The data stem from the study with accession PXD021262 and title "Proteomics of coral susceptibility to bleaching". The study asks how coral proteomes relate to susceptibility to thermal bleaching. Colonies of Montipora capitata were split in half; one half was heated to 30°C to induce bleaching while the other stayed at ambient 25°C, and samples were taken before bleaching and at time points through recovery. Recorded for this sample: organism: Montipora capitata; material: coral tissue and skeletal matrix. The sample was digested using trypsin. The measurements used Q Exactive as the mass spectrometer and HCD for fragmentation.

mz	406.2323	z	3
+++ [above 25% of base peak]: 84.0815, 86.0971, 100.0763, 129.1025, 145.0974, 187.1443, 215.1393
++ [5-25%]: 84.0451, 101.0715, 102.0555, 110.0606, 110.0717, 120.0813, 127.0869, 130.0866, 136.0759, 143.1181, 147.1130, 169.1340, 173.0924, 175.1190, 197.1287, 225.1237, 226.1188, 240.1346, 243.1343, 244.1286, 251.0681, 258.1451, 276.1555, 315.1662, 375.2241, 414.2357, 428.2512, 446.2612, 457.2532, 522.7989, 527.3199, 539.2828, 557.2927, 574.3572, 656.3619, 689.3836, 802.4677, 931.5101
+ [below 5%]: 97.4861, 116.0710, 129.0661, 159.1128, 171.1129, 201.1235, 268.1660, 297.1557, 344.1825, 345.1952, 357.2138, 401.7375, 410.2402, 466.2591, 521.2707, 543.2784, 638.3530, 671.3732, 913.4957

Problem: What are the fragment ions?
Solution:
ion	m/z
y1	147.1130
y2	276.1555
y3	375.2241
y4	446.2612
y5	574.3572
y7	802.4677
y7++	401.7375
y8	931.5101
y8++	466.2591
y9++	522.7989
b2	173.0924
y1-H2O	129.1025
y1-NH3	130.0866
y2-H2O	258.1451
y3-H2O	357.2138
y4-H2O	428.2512
y8-H2O	913.4957
y8-H2O++	457.2532
b3-H2O	268.1660
a2	145.0974
internal TLE	344.1825
immonium E-H2O	84.0451
immonium K-NH3	84.0815
immonium L/I	86.0971
immonium E	102.0555

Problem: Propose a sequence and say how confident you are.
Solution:
1) ATLEVEKAVEK | firm, 99%

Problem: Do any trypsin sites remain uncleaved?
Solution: 1 missed: after K7.

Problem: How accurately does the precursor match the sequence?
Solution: The expected m/z is 406.2310, making the error +3.3 ppm.

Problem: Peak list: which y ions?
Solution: y1, y2, y3, y4, y5, y7, y8 and y9.

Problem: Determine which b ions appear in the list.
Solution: b2.